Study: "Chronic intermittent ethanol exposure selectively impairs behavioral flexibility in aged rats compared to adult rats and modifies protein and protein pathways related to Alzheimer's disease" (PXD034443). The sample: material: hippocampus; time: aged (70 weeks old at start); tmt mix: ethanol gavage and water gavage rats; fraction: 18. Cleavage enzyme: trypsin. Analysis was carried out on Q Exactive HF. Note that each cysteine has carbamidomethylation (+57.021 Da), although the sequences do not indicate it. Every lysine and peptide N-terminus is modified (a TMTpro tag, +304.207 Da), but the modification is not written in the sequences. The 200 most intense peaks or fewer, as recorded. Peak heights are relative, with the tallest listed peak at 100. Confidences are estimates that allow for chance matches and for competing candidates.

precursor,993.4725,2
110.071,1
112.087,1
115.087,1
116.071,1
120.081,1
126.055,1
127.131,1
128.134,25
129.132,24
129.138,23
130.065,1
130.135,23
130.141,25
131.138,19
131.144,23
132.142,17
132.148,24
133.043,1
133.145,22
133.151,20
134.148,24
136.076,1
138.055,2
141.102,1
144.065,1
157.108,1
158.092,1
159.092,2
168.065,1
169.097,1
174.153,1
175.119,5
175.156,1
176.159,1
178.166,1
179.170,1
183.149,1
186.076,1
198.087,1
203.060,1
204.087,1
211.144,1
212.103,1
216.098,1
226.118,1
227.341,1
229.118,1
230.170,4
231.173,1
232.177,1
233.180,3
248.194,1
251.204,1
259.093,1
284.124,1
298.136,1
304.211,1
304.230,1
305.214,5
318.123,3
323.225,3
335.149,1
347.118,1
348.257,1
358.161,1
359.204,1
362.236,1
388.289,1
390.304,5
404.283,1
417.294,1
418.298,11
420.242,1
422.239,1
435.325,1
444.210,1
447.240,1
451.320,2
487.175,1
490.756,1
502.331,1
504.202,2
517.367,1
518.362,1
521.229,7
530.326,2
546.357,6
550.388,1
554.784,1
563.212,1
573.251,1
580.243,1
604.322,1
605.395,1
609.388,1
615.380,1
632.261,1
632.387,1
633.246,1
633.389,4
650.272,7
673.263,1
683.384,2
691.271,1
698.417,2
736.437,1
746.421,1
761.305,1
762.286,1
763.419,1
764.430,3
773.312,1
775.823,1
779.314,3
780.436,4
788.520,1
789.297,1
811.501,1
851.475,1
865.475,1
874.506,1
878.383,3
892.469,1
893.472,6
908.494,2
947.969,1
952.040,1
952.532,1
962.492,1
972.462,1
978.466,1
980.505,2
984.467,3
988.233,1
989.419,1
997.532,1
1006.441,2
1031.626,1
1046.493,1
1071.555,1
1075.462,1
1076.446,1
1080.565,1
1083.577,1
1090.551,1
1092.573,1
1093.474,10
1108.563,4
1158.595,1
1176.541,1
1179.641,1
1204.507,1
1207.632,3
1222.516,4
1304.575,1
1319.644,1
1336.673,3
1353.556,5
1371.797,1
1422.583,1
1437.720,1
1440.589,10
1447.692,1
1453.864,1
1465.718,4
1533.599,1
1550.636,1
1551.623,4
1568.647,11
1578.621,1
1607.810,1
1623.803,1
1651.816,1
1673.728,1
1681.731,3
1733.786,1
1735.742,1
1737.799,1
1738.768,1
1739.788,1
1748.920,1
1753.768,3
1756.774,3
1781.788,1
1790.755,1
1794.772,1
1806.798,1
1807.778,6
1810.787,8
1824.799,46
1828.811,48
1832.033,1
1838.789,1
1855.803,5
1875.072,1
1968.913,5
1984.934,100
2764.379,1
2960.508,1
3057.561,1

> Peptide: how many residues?
Peptide length = 13 residues.

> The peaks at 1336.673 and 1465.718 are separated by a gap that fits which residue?
It works out to 129.045, which fits glutamate (E) (residue mass 129.043).

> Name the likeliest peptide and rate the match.
LQSMESQVEEWCR (prob. 99%)

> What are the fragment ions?
112.087: imm(R-NH3)
127.131: tag reporter
128.134: tag reporter
129.132: tag reporter
129.138: tag reporter
130.135: tag reporter
130.141: tag reporter
131.138: tag reporter
131.144: tag reporter
132.142: tag reporter
132.148: tag reporter
133.043: imm(C(cam))
133.145: tag reporter
133.151: tag reporter
134.148: tag reporter
157.108: y1-H2O
158.092: y1-NH3
159.092: imm(W)
175.119: y1
305.214: cleaved tag
318.123: y2-NH3
335.149: y2
358.161: int(VEE)
390.304: a1
418.298: b1
444.210: int(ESQV)
504.202: y3-NH3
518.362: a2
521.229: y3
546.357: b2
605.395: a3
615.380: b3-H2O
632.261: y4-H2O
633.246: y4-NH3
633.389: b3
650.272: y4
736.437: a4
746.421: b4-H2O
761.305: y5-H2O
762.286: y5-NH3
764.430: b4
775.823: y12-H2O 2+
779.314: y5
865.475: a5
878.383: y6
893.472: b5
962.492: b6-H2O
980.505: b6
984.467: precursor-H2O 2+
989.419: y7-NH3
1006.441: y7
1075.462: y8-H2O
1076.446: y8-NH3
1080.565: a7
1090.551: b7-H2O
1093.474: y8
1108.563: b7
1179.641: a8
1204.507: y9-H2O
1207.632: b8
1222.516: y9
1319.644: b9-NH3
1336.673: b9
1353.556: y10
1422.583: y11-H2O
1437.720: a10
1440.589: y11
1465.718: b10
1550.636: y12-H2O
1551.623: y12-NH3
1568.647: y12

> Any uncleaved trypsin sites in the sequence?
Missed sites: 0.